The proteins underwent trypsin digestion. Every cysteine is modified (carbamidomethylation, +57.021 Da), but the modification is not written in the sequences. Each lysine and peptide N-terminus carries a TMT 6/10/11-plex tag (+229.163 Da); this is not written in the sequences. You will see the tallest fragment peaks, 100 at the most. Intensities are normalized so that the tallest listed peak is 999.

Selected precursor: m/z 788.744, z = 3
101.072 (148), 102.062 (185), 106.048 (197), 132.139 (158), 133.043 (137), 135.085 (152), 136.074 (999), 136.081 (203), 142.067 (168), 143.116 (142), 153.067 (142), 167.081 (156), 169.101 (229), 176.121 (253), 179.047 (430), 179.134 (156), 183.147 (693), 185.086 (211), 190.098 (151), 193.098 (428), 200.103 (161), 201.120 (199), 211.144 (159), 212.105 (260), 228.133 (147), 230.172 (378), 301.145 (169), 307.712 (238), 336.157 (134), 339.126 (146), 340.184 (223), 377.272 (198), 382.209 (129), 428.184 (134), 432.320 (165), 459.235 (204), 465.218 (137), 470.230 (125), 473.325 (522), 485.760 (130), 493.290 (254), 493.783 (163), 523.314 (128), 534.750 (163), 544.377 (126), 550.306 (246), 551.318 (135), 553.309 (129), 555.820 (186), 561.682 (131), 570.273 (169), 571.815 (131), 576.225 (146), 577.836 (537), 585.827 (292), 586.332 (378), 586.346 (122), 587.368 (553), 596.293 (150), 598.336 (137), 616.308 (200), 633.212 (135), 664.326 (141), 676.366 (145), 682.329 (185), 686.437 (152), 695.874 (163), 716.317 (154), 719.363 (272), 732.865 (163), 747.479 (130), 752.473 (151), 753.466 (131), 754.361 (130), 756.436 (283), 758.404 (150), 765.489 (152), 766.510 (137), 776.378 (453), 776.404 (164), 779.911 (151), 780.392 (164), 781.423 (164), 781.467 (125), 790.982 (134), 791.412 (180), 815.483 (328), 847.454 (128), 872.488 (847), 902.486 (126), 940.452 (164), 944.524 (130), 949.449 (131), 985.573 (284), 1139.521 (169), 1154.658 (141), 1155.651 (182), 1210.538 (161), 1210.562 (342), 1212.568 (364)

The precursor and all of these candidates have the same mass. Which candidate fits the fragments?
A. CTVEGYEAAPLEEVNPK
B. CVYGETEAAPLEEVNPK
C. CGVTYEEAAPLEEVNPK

A, CTVEGYEAAPLEEVNPK. Matched b and y ions stand at 11 for A, 9 for B and 9 for C.

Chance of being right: 99%
Peak annotations:
473.325,y(2)+
587.368,y(3)+
686.437,y(4)+
815.483,y(5)+
944.524,y(6)+
1154.658,y(8)+
577.836,y(8)++
719.363,b(4)+
776.378,b(5)+
1139.521,b(8)+
1210.562,b(9)+
340.184,int PLE
133.043,Imm-C(cam)
136.074,Imm-Y
230.172,intact tag